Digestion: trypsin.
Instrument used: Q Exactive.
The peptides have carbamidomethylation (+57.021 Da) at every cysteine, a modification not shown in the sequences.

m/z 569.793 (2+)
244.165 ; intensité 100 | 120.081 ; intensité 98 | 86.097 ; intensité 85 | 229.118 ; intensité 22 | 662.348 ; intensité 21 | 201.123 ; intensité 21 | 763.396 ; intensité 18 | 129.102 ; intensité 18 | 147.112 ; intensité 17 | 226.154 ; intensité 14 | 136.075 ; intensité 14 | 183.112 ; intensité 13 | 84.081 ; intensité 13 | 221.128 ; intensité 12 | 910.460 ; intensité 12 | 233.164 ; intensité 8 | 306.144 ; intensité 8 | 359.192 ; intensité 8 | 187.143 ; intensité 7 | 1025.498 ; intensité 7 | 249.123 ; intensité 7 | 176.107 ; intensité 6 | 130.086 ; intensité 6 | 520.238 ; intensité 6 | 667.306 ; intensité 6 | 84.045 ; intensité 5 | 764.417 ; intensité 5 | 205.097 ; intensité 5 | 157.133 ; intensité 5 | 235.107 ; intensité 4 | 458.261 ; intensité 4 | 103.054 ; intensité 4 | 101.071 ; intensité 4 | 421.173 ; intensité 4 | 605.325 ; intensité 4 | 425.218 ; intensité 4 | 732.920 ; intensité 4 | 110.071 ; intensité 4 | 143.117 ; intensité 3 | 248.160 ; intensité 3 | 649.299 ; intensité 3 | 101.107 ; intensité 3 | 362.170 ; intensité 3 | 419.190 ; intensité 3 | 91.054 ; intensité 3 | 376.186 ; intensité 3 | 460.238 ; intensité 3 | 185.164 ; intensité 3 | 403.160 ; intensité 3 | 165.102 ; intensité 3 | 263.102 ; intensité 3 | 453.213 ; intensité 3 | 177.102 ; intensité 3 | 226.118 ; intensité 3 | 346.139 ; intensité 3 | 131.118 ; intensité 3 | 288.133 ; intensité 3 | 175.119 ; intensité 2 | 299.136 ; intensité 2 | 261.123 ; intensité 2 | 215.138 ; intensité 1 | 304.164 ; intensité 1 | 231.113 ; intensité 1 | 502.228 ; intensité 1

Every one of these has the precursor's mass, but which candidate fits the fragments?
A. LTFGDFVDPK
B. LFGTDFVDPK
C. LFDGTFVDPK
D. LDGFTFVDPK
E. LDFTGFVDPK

Candidate E: LDFTGFVDPK. Matched fragment ions of the b and y series: 7 for A, 6 for B, 8 for C, 8 for D and 11 for E.

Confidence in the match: confident, 99%
Peak annotations:
  84.081 imm. K-NH3
  86.097 imm. L/I
  101.107 imm. K
  120.081 imm. F
  129.102 y1-H2O
  130.086 y1-NH3
  147.112 y1
  177.102 internal GF-CO
  201.123 a2
  205.097 internal GF
  221.128 internal FT-CO
  226.154 y2-H2O
  229.118 b2
  231.113 internal FT-H2O
  235.107 internal DF-CO
  244.165 y2
  249.123 internal FT
  263.102 internal DF
  288.133 internal FTG-H2O
  304.164 internal GFV
  306.144 internal FTG
  359.192 y3
  362.170 internal FVD
  376.186 b3
  419.190 internal GFVD
  421.173 internal DFTG
  453.213 internal FTGF
  458.261 y4
  605.325 y5
  662.348 y6
  763.396 y7
  910.460 y8
  1025.498 y9